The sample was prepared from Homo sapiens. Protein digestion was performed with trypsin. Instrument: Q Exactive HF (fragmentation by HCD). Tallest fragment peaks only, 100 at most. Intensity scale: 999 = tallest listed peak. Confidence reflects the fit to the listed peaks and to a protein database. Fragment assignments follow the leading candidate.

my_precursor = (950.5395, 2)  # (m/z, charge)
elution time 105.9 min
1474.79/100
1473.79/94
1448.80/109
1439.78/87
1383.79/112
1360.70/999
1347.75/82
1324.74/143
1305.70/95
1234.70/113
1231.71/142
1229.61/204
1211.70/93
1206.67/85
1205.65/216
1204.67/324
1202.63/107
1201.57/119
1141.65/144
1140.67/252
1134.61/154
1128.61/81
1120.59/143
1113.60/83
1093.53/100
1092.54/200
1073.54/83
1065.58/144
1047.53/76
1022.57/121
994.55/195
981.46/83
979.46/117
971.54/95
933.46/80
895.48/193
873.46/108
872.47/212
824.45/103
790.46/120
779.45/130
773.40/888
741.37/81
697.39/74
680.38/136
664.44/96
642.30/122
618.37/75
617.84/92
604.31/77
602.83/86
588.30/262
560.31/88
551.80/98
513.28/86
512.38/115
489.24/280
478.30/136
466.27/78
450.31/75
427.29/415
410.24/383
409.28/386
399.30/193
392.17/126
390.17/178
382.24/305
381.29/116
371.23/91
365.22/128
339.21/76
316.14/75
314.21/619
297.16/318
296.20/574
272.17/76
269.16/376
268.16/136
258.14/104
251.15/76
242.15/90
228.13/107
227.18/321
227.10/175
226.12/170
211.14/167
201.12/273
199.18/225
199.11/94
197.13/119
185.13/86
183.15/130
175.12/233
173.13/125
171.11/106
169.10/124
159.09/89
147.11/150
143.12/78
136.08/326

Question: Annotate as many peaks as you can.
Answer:
mz,ion
269.16,y2 +HL
382.24,y3 +I
513.28,y4 +M
773.40,y6 +PY
872.47,y7 +V
971.54,y8 +V
1134.61,y9 +Y
1360.70,y11 +PE
1473.79,y12 +L
227.18,b2 +LL
314.21,b3 +S
427.29,b4 +L
251.15,y2-H2O
296.20,b3-H2O
409.28,b4-H2O
199.18,a2
399.30,a4
390.17,int. PEY
392.17,int. PYM
489.24,int. PEYV
588.30,int. PEYVV
642.30,int. PYMIH
136.08,immonium Y
1474.79,y12 iso1

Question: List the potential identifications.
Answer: {"LLSLLPEYVVPYMIHL": "confident"}

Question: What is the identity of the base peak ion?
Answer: m/z 1360.70: y11, the last 11 residues (PEYVVPYMIHL), charge 1+.

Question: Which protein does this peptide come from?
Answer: Sister chromatid cohesion protein PDS5 homolog A (PDS5A, Q29RF7), residues 993 to 1008.

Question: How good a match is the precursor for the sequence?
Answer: The deviation from the calculated m/z of 950.5363 is +3.4 ppm.

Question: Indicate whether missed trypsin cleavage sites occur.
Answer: The peptide contains none.